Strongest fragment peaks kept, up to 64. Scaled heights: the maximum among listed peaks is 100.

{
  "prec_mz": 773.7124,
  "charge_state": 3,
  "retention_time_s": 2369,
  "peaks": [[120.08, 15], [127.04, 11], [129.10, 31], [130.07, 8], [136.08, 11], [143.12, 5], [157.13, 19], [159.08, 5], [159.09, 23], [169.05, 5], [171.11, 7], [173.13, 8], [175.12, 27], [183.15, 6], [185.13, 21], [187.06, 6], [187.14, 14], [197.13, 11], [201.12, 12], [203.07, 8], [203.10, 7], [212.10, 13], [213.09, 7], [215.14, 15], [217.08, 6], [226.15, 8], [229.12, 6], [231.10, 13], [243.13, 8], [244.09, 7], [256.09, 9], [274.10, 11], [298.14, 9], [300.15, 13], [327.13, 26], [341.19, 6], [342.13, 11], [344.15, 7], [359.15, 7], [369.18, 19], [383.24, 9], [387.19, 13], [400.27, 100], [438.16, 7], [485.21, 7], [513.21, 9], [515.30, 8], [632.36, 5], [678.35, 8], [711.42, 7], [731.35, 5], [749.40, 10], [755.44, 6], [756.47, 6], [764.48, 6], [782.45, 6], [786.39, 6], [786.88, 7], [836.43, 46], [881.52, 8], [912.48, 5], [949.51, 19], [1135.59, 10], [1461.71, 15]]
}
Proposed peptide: IADSITEQPNDWISAYDPKR - near certain, 99%
Molecular formula: C102H155N27O35
Precursor mass error: -1.1 ppm
Share of listed intensity explained: 73%
Cleavages seen: 12 of 19
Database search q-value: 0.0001
Peptide ends: one end was not made by the enzyme
Stretches of unproven order: I1-A2, I5-Q8, P9-D11, P18-K19
Assigned peaks: immonium Y at 136.08 | a2+ at 157.13 | internal-SA at 159.08 | immonium W at 159.09 | internal-SI-CO at 173.13 | y1+ at 175.12 | b2+ at 185.13 | internal-IT-CO at 187.14 | internal-IT-H2O at 197.13 | internal-SI at 201.12 | internal-DS at 203.07 | internal-TE-CO at 203.10 | internal-PN at 212.10 | internal-DP at 213.09 | internal-IT at 215.14 | internal-PK at 226.15 | internal-TE at 231.10 | internal-ADS-H2O at 256.09 | internal-ADS at 274.10 | b3+ at 300.15 | internal-PND at 327.13 | internal-TEQ at 359.15 | b4-H2O+ at 369.18 | y3-NH3+ at 383.24 | b4+ at 387.19 | y3+ at 400.27 | internal-PNDW at 513.21 | y4+ at 515.30 | y5+ at 678.35 | y12++ at 731.35 | y6+ at 749.40 | y13-H2O++ at 786.39 | y13-NH3++ at 786.88 | y7+ at 836.43 | y8+ at 949.51 | y9+ at 1135.59 | y12+ at 1461.71

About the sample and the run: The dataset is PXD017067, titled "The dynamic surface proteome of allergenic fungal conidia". Conditions of this sample: organism: Alternaria alternata; material: resting conidia. Protease for the digest: trypsin. Instrument for these spectra: Q Exactive.